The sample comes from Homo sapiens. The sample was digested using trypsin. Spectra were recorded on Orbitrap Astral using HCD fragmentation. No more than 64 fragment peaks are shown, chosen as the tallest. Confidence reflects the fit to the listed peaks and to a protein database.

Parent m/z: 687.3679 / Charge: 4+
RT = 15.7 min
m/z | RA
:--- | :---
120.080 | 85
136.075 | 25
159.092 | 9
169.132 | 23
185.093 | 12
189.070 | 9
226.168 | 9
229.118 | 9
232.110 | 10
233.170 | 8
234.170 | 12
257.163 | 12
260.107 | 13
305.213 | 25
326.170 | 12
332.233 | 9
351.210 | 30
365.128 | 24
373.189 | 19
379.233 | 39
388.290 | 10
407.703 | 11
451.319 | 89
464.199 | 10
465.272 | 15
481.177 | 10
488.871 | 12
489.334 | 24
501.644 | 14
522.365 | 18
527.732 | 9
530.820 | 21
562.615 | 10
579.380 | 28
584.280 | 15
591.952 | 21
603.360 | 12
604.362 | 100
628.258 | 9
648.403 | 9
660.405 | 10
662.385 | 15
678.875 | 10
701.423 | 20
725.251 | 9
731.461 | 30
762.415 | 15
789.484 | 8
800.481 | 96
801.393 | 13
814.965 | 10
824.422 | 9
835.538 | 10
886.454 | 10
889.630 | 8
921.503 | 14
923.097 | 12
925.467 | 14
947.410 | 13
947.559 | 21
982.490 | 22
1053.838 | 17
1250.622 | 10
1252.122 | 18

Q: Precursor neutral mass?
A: 2745.442 Da, the result of (m/z minus 1.00728) times 4.

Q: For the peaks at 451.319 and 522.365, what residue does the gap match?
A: A gap of 71.046 fits alanine (A), residue mass 71.037.

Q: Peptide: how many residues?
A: Number of residues: 20.

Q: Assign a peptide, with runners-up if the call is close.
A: {"[+304.2071]-LADPVFIGFC[+57.0215]VLQGADC[+57.0215]GAK[+304.2071]": "99%"}

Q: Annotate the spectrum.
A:
Imm-F	120.080
int C[+57.0215]V-CO	232.110
int C[+57.0215]V	260.107
tag ion	305.213
int GFC[+57.0215]	365.128
int C[+57.0215]VL	373.189
y1	451.319
int GFC[+57.0215]V	464.199
b2	489.334
y2	522.365
y3	579.380
b3	604.362
b4	701.423
b5	800.481
y6	925.467
b6	947.559
y7	982.490

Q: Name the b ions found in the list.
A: b2, b3, b4, b5 and b6.

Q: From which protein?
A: UDP-N-acetylhexosamine pyrophosphorylase-like protein 1 (UAP1L1, Q3KQV9), residues 262 to 281.